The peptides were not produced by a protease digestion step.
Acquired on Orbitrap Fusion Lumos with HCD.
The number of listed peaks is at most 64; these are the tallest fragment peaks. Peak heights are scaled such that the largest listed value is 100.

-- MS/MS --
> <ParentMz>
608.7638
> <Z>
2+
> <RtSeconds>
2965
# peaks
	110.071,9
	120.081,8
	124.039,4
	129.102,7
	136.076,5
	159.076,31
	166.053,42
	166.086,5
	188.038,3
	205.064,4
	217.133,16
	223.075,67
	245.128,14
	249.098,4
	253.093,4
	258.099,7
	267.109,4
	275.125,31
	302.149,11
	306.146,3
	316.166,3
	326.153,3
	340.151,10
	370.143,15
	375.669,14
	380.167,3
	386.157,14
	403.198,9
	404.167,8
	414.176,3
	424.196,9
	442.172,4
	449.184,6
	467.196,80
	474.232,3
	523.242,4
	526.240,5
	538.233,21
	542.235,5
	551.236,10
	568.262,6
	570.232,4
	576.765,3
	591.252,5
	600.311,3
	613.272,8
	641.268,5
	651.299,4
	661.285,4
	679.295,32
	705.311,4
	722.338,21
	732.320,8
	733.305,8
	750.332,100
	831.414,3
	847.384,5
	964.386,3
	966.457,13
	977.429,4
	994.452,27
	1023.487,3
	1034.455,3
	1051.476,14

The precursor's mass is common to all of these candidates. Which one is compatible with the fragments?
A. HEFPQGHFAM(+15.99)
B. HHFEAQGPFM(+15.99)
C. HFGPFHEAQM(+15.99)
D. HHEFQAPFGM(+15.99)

Answer: D
Looking at matched b and y ions, we get 5 for A, 8 for B, 3 for C and 17 for D.

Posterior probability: 99%
Fragment ions: 110.07 immonium H; 120.08 immonium F; 159.08 y2-CH4SO; 166.05 y1; 205.06 y2-H2O; 217.13 int. PF-CO; 223.08 y2; 245.13 int. PF; 249.10 int. HE-H2O; 267.11 int. HE; 275.13 b2; 302.15 int. PFG; 306.15 y3-CH4SO; 316.17 int. APF; 340.15 b5++; 370.14 y3; 375.67 b6++; 386.16 b3-H2O; 403.20 y4-CH4SO; 404.17 b3; 414.18 int. HEF; 424.20 b7++; 449.18 y4-H2O; 467.20 y4; 474.23 y5-CH4SO; 523.24 a4; 526.24 b9++; 538.23 y5; 542.24 int. HEFQ; 551.24 b4; 576.77 precursor-CH4SO++; 651.30 a5; 661.29 b5-H2O; 679.30 b5; 722.34 a6; 732.32 b6-H2O; 733.31 b6-NH3; 750.33 b6; 847.38 b7; 966.46 a8; 977.43 b8-NH3; 994.45 b8; 1034.46 b9-NH3; 1051.48 b9